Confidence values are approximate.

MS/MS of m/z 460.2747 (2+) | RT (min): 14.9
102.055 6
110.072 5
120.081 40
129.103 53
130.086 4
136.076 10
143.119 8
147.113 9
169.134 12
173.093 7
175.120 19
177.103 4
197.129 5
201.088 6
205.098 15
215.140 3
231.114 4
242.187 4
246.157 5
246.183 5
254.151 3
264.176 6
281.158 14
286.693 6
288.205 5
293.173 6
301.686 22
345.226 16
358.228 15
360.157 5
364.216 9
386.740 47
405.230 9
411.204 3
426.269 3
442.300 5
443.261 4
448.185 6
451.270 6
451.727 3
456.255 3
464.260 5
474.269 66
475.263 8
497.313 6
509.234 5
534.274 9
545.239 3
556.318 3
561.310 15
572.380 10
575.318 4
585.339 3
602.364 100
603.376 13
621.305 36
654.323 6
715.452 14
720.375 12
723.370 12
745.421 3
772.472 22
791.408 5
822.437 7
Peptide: FGIKEVAR - 99%
Mods: none
Monoisotopic mass: 918.5287 Da
Precursor error: +6.7 ppm
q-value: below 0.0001
From protein: Acetolactate synthase small subunit (ilvN-2, Q72CA7)
Peak annotations:
  175.12 y1
  246.16 y2
  345.23 y3
  474.27 y4
  602.36 y5
  301.69 y5²⁺
  715.45 y6
  358.23 y6²⁺
  772.47 y7
  386.74 y7²⁺
  205.10 b2
  575.32 b5
  745.42 b7
  456.26 y4-H2O
  585.34 y5-NH3
  293.17 y5-NH3²⁺
  364.22 b7-H2O²⁺
  177.10 a2
  451.27 prec-H2O²⁺
  242.19 internal IK
  102.06 E immonium
  120.08 F immonium

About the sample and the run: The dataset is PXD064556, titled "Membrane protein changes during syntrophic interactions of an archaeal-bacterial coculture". Species listed for the study: Nitratidesulfovibrio vulgaris str. Hildenborough and Methanococcus maripaludis S2. Sample conditions: material: whole cells; medium: CCMA medium, anaerobic, 37 °C; time: stationary phase. The proteins had been digested by trypsin. The mass spectrometer used was Orbitrap Exploris 480, with HCD as the fragmentation method.